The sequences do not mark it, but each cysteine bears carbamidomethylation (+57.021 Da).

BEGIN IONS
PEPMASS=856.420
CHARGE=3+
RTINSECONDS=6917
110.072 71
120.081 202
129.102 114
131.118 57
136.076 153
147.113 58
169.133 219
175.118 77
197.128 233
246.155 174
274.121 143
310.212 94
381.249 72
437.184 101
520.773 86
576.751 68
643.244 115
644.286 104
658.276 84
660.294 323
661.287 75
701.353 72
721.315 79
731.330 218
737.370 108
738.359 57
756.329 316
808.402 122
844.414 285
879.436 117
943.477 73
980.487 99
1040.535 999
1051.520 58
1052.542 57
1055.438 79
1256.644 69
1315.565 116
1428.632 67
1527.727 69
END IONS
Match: FNDEHIPDSPYLVPVIAPSDDAR, probability 99%
Modifications: none; Elemental formula: C115H171N29O38; Intensity explained: 73%; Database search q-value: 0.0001; Protein: Filamin-B (Flnb, Q80X90); Residues the ladder does not order: F1-H5, P7-S9, P18-D21
Annotated peaks:
| m/z | ion |
|---|---|
| 110.072 | immonium H |
| 120.081 | immonium F |
| 136.076 | immonium Y |
| 169.133 | int. VP-CO |
| 175.118 | y1 |
| 197.128 | int. VP |
| 246.155 | y2 |
| 310.212 | int. LVP |
| 381.249 | int. PVIA |
| 520.773 | y10(2+) |
| 576.751 | b10(2+) |
| 643.244 | b5 |
| 658.276 | b11(2+) |
| 660.294 | y6 |
| 731.330 | y7 |
| 756.329 | b6 |
| 844.414 | y8 |
| 943.477 | y9 |
| 1040.535 | y10 |
| 1055.438 | b9 |
| 1315.565 | b11 |
| 1428.632 | b12 |

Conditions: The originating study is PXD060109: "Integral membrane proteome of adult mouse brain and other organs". Taxon: Mus musculus. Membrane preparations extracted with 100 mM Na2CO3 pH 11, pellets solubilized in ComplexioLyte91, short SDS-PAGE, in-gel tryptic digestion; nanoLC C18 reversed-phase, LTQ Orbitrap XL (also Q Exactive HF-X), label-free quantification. The sample: genotype: wild type; material: bladder; extract: integral membrane fraction (carbonate-extracted); time: adult. Protease used: trypsin.